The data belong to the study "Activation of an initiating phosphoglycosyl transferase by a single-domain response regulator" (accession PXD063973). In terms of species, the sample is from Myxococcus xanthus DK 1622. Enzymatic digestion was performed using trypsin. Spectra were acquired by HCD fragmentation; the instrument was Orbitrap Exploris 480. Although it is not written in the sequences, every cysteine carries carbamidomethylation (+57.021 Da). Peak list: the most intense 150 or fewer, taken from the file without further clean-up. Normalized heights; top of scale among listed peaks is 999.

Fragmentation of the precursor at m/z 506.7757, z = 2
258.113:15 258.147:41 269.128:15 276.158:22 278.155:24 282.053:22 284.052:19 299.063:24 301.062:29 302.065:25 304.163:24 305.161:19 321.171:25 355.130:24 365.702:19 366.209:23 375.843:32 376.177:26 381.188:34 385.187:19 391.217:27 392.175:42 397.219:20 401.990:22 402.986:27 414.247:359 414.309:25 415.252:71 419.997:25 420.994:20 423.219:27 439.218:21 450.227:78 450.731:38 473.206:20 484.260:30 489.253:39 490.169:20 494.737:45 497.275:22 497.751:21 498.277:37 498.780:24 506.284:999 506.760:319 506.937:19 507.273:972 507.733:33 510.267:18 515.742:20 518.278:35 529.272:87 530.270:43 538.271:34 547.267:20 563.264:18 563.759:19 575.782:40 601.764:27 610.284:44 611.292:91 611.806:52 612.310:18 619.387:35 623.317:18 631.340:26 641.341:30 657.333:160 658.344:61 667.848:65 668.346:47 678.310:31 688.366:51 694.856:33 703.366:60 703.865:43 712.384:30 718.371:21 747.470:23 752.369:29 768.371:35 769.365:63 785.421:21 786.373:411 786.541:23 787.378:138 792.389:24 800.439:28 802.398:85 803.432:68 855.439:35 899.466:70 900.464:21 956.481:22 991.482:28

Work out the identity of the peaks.
414.25 -> y4; 529.27 -> y5; 657.33 -> y6; 786.37 -> y7; 899.47 -> y8; 450.23 -> y8++; 397.22 -> y4-NH3; 768.37 -> y7-H2O; 415.25 -> y4 M+1; 450.73 -> y8++ M+1; 787.38 -> y7 M+1; 900.46 -> y8 M+1

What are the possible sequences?
  LLEQDPAAR (prob. 99%)

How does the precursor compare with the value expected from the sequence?
The error is +1.9 ppm relative to the theoretical m/z of 506.7747.

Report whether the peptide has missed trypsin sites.
Missed sites: 0.

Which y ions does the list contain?
y4, y5, y6, y7 and y8.